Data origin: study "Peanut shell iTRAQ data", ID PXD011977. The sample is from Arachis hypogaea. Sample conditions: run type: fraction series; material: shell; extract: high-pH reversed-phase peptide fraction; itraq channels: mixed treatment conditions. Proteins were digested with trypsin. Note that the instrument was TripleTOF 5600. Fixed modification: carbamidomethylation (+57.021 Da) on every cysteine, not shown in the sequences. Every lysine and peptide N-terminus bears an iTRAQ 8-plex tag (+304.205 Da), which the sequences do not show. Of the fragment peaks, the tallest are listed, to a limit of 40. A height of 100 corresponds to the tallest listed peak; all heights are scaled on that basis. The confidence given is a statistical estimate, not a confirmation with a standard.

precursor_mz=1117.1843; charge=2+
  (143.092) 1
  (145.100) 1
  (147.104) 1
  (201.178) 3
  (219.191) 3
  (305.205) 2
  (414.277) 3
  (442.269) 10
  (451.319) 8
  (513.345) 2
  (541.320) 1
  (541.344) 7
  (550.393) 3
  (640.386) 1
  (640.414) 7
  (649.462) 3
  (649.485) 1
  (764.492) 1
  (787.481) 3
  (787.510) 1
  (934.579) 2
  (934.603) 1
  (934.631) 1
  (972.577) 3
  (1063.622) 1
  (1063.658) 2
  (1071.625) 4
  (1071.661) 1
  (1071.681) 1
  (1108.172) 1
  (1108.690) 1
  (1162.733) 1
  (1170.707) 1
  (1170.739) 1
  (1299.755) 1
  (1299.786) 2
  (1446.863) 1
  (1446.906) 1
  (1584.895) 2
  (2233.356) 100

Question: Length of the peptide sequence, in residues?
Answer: Number of residues: 15.

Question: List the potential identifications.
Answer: HVVFGQVVEGLDVVK - 0.99

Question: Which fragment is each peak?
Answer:
414.277  a_1
442.269  b_1
451.319  y_1
513.345  a_2
541.344  b_2
550.393  y_2
640.414  b_3
649.462  y_3
764.492  y_4
787.481  b_4
934.579  y_6
972.577  b_6
1063.622  y_7
1071.625  b_7
1108.172  precursor-H2O++
1170.707  b_8
1299.755  b_9
1446.863  y_11
1584.895  b_12

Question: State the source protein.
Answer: Peptidyl-prolyl cis-trans isomerase (CYC, G9HPX8), residues 133 to 147.

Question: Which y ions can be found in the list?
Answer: y1, y2, y3, y4, y6, y7 and y11.